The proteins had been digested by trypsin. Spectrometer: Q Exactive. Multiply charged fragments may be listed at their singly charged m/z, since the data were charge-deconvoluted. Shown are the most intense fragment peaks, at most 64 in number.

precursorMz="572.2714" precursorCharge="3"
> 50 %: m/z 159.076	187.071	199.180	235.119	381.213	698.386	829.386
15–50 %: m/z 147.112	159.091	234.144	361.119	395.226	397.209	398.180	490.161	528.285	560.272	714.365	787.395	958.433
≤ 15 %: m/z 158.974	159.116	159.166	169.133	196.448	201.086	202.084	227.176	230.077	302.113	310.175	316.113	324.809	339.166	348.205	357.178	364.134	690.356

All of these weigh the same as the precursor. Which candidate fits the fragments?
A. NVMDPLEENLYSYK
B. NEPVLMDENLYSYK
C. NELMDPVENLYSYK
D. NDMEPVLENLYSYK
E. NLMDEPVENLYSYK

NDMEPVLENLYSYK, choice D. Count of matched b and y ions: 5 for A, 5 for B, 6 for C, 8 for D and 5 for E.

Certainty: 99%
Explained peaks: 147.112 y1 | 310.175 y2 | 397.209 y3 | 560.272 y4 | 787.395 y6 | 230.077 b2 | 361.119 b3 | 490.161 b4 | 202.084 a2